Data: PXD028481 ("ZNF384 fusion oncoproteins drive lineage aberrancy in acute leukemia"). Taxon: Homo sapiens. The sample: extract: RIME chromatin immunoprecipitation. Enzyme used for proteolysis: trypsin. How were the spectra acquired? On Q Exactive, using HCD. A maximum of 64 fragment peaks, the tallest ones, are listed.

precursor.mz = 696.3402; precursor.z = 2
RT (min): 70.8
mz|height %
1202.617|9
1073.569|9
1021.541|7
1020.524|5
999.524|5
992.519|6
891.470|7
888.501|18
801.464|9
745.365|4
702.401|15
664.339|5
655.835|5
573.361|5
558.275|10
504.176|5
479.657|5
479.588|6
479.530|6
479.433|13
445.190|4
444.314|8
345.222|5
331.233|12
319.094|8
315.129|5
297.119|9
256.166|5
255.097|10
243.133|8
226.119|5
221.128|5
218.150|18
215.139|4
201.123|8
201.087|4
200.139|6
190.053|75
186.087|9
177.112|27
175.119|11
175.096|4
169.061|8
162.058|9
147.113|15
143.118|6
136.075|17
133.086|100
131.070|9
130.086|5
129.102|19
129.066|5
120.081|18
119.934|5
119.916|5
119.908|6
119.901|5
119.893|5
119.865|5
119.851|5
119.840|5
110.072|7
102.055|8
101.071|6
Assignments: 147.113 = y1+ +K, 218.150 = y2+ +A, 331.233 = y3+ +L, 444.314 = y4+ +L, 573.361 = y5+ +E, 702.401 = y6+ +E, 801.464 = y7+ +V, 888.501 = y8+ +S, 1073.569 = y10+ +GQ, 1202.617 = y11+ +E, 190.053 = b1+ +(ac)-M(ox), 319.094 = b2+ +E, 504.176 = b4+ +GQ, 129.102 = y1-H2O+, 130.086 = y1-NH3+, 200.139 = y2-H2O+, 201.123 = y2-NH3+, 999.524 = y9-NH3+, 255.097 = b2-CH4SO+, 162.058 = a1+, 664.339 = precursor-CH4SO++, 297.119 = internal EGQ-H2O, 315.129 = internal EGQ, 445.190 = internal SVEE, 101.071 = immonium Q, 102.055 = immonium E
Best hit: (ac)-M(ox)EGQSVEELLAK
Conf.: confident, 99%
PTMs: acetylation on the N-terminus and oxidation on M1
Elemental formula: C58H98N14O23S
Monoisotopic mass: 1390.6650 Da
Precursor error: +0.6 ppm
Taxon: Homo sapiens
Neutral mass: 1390.666 Da